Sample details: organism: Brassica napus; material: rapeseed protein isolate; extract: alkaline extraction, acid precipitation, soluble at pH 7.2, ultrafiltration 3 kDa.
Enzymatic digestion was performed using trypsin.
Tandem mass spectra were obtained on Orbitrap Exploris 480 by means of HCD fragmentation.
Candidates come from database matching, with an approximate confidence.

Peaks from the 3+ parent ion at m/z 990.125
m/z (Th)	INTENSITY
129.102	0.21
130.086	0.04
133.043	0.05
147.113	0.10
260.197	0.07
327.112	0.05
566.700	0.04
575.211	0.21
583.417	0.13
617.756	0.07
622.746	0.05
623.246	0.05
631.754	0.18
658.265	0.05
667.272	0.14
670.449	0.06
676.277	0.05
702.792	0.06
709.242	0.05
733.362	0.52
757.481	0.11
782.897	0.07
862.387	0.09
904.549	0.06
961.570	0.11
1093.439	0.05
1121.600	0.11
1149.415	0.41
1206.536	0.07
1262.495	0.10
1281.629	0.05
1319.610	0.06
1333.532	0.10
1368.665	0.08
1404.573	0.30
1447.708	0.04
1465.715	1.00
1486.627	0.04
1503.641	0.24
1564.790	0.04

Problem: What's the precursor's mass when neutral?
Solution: 2967.353 Da. Working: subtract the proton mass 1.00728 from the m/z, then multiply by 3.

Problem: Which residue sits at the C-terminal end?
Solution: K, lysine.

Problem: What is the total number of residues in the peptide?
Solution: 27 residues long.

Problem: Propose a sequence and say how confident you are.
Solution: KTDESDENDDLAAVPSC[+57.0215]C[+57.0215]GFSSPLLIK
Match confidence: 99%

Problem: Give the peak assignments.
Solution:
- y1-H2O, 129.10
- y1-NH3, 130.09
- imm(C(cam)), 133.04
- y1, 147.11
- y2, 260.20
- b10-NH3 2+, 566.70
- b10 2+, 575.21
- y5, 583.42
- b11-H2O 2+, 622.75
- b11-NH3 2+, 623.25
- b11 2+, 631.75
- b6-H2O, 658.27
- b12 2+, 667.27
- y6, 670.45
- b6, 676.28
- b13 2+, 702.79
- PSC[+57.0215]C[+57.0215]GF internal, 709.24
- y13 2+, 733.36
- y7, 757.48
- y14 2+, 782.90
- y8, 904.55
- y9, 961.57
- y10, 1121.60
- b10, 1149.42
- b11, 1262.50
- y11, 1281.63
- b12, 1333.53
- y12, 1368.67
- b13, 1404.57
- y13-H2O, 1447.71
- y13, 1465.72
- b14-NH3, 1486.63
- b14, 1503.64
- y14, 1564.79

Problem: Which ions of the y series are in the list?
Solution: y1, y2, y5, y6, y7, y8, y9, y10, y11, y12, y13 and y14.

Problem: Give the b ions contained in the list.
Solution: b6, b10, b11, b12, b13 and b14.

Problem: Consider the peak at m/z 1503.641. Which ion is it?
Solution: m/z 1503.641 = b14; the first 14 residues (KTDESDENDDLAAV), charge 1+.